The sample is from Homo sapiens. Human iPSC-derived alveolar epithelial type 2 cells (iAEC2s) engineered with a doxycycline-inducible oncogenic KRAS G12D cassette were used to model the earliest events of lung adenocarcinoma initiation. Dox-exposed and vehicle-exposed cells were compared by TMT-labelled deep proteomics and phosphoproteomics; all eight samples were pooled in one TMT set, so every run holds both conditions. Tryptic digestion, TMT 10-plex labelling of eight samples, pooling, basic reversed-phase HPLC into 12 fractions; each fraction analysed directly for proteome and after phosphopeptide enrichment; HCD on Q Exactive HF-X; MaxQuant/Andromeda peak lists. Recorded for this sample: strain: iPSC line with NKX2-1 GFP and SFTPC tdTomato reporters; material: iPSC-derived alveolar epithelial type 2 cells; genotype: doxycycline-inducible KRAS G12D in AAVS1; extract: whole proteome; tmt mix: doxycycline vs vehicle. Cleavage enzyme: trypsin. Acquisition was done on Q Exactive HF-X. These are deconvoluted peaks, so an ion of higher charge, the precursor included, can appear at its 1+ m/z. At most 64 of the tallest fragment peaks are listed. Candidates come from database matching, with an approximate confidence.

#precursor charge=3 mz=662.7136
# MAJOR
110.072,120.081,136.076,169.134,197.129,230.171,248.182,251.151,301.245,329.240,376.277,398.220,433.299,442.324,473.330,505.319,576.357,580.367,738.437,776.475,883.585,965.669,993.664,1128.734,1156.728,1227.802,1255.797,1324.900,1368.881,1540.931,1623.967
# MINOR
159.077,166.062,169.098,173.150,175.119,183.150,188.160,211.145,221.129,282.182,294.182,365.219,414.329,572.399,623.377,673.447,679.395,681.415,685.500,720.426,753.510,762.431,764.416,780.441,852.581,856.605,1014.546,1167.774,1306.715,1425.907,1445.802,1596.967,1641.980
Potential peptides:
1. IHFPLATYAPVISAEK[+229.1629], probability 99%
Modifications: a TMT 6/10/11-plex tag on K16 | Molecular formula: C92[13C]4H149N20[15N]O24 | Monoisotopic mass: 1985.1189 Da | Explained intensity: 28% | Bonds covered: 9 of 15 | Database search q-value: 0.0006 | Neutral mass: 1985.119 Da
Annotation: 376.277 = y1; 505.319 = y2; 576.357 = y3; 776.475 = y5; 251.151 = b2; 398.220 = b3; 679.395 = b6; 780.441 = b7; 1014.546 = b9; 762.431 = b7-H2O; 282.182 = internal PLA; 110.072 = immonium H; 120.081 = immonium F; 136.076 = immonium Y; 230.171 = cleaved tag